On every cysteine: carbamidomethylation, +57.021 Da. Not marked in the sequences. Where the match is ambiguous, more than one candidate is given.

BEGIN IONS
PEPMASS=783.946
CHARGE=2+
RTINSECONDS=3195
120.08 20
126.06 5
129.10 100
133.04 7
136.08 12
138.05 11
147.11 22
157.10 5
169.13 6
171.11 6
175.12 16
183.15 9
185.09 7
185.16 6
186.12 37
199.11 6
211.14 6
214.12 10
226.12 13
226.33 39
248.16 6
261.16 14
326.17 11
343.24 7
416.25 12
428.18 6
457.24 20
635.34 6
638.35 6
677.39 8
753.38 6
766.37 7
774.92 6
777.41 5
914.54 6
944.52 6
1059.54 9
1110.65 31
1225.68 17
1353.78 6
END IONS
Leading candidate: NVKDPVEIQALVNK
Confidence in the match: highly likely
PTMs: none; Elemental formula: C69H119N19O22; Theoretical neutral mass: 1565.8777 Da; Protein: LYR motif containing 4 (Lyrm4, A0ABK0LUW2); Protein positions: 45-58; Order not fixed by the main ion series: N1-V2, P5-V6, E7-V12
Peak identities: y1-H2O = 129.10, y1 = 147.11, a2 = 186.12, b2 = 214.12, y2 = 261.16, internal PVE = 326.17, b4 = 457.24, internal PVEIQA = 638.35, y12++ = 677.39, y8 = 914.54, y10 = 1110.65, y11 = 1225.68, y12 = 1353.78

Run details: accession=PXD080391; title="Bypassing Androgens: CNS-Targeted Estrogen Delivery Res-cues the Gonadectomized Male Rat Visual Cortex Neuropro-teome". The biological material was derived from Rattus norvegicus. Conditions of this sample: strain: Brown Norway; material: visual cortex; treatment: orchiectomy. The enzyme used for digestion was trypsin. The instrument in this experiment was Orbitrap Exploris 480.